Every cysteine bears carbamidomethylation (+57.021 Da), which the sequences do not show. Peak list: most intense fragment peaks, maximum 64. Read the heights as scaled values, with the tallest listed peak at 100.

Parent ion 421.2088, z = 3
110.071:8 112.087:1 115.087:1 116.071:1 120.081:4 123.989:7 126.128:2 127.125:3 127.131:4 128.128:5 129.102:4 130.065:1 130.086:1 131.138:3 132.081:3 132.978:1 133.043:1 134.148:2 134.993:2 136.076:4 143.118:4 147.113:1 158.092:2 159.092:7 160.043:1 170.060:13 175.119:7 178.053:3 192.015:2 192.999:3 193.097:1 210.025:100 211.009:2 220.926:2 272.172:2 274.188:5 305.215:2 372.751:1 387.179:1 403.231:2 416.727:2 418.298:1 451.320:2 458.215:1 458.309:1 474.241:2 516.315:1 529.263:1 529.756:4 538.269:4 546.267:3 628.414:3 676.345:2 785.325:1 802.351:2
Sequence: WQDRCLEVR
How sure: confident, 99%
Bonds covered: 8 of 8; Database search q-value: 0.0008; Protein's organism: Mus musculus; Order not fixed by the main ion series: none
Peak assignments: 175.119 y1 | 274.188 y2 | 403.231 y3 | 516.315 y4 | 676.345 y5 | 416.727 y6++ | 474.241 y7++ | 538.269 y8++ | 158.092 y1-NH3 | 529.263 y8-H2O++ | 529.756 y8-NH3++ | 112.087 imm R-NH3 | 133.043 imm C(cam) | 159.092 imm W

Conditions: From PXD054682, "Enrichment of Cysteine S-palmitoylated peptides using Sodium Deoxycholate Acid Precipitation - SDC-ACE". Organisms in this study: Acyrthosiphon pisum and Mus musculus. Recorded for this sample: material: tissue membrane protein fraction (pooled TMT mix of six tissues); tmt channels: kidney, heart, brain, liver, brown adipose tissue, white adipose tissue (2 replicates each), tissue mixture; extract: SDC-ACE enriched de-palmitoylated peptides; method: TMTpro labelling, high pH RP fractionation, Orbitrap Exploris 480, HCD; fraction: high pH fraction 03. enzyme=trypsin. Acquired with HCD fragmentation.